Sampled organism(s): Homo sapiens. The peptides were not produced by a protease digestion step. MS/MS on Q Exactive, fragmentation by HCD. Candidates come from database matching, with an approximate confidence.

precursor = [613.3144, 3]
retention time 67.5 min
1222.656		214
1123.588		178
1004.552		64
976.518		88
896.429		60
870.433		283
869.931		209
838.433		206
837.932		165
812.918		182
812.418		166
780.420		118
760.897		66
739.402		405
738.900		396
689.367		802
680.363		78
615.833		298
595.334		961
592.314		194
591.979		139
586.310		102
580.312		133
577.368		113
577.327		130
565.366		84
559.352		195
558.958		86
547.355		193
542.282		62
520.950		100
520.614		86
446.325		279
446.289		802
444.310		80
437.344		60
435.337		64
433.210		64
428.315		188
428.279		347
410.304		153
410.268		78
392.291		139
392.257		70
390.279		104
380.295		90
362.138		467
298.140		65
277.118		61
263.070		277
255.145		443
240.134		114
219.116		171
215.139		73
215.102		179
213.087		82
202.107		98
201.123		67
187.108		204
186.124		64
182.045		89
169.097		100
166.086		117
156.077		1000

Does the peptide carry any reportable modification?
Yes. What should be reported: oxidation on M3.

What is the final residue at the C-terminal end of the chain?
Histidine, symbol H.

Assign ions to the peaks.
156.077 -> y(1) +H, 255.145 -> y(2) +V, 580.312 -> y(10)^2+, 615.833 -> y(11)^2+ +A, 689.367 -> y(12)^2+ +F, 738.900 -> y(13)^2+ +V, 812.418 -> y(14)^2+ +M[Oxidation], 869.931 -> y(15)^2+ +D, 215.102 -> b(2) +VD, 362.138 -> b(3) +M[Oxidation], 680.363 -> y(12)-H2O^2+, 780.420 -> y(14)-CH4SO^2+, 837.932 -> y(15)-CH4SO^2+, 298.140 -> b(3)-CH4SO, 187.108 -> a(2), 591.979 -> prec-CH4SO^3+, 592.314 -> prec-CH4SO^3+ isotope, 739.402 -> y(13)^2+ isotope, 812.918 -> y(14)^2+ isotope, 838.433 -> y(15)-CH4SO^2+ isotope, 870.433 -> y(15)^2+ isotope

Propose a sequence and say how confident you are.
* VDM[Oxidation]VFASFIRKASDVH, probability 0.99

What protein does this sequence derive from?
Pyruvate kinase PKM (PKM, P14618), residues 237 to 252.

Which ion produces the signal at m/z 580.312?
The signal at m/z 580.312 corresponds to y(10)^2+, namely the last 10 residues (SFIRKASDVH), charge 2+.

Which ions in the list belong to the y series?
y1, y2, y10, y11, y12, y13, y14 and y15.